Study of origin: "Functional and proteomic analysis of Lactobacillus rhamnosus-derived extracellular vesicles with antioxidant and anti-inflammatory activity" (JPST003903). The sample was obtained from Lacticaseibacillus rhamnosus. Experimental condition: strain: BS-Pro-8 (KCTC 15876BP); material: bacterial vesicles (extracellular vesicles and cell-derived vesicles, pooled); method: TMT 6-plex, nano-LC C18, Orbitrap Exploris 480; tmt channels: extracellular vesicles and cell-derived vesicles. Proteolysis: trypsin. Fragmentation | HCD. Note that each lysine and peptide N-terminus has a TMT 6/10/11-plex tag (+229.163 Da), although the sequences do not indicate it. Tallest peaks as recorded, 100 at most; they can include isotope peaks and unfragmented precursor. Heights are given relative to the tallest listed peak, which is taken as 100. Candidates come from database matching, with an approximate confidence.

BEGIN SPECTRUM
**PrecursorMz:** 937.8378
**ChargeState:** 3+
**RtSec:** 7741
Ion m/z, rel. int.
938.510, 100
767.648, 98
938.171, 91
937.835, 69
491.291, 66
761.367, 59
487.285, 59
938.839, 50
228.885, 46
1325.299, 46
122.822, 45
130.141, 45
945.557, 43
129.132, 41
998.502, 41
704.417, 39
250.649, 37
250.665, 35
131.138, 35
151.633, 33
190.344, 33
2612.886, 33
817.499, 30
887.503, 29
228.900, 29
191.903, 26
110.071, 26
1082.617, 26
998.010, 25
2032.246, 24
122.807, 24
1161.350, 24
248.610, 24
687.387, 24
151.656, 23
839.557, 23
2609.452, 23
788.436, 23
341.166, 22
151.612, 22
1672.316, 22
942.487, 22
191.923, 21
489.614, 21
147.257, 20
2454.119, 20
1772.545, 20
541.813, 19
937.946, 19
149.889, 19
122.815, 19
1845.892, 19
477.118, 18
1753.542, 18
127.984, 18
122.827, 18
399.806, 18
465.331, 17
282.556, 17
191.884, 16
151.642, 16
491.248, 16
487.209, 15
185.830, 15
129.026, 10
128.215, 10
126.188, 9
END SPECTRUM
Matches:
* ENTITVGTNDIAEAAHQIAEQK (confidence 0.90)
Chemical formula: C114[13C]8H201N31[15N]2O42 | Theoretical neutral mass: 2810.4816 Da | Precursor error: +3.5 ppm | Share of listed intensity explained: 35% | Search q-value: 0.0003 | Residues whose order the peaks leave open: E1-I4, G7-A15, A19-K22
Peak annotations: precursor+++ 13C2 at 938.510, precursor+++ 13C at 938.171, precursor+++ at 937.835, precursor+++ 13C3 at 938.839, reporter ion at 130.141, y6+ at 945.557, reporter ion at 129.132, y4+ at 704.417, reporter ion at 131.138, y5+ at 817.499, b6+ at 887.503, imm. H at 110.071, y7+ at 1082.617, b17++ at 998.010, b4+ at 687.387, b5+ at 788.436, y7++ at 541.813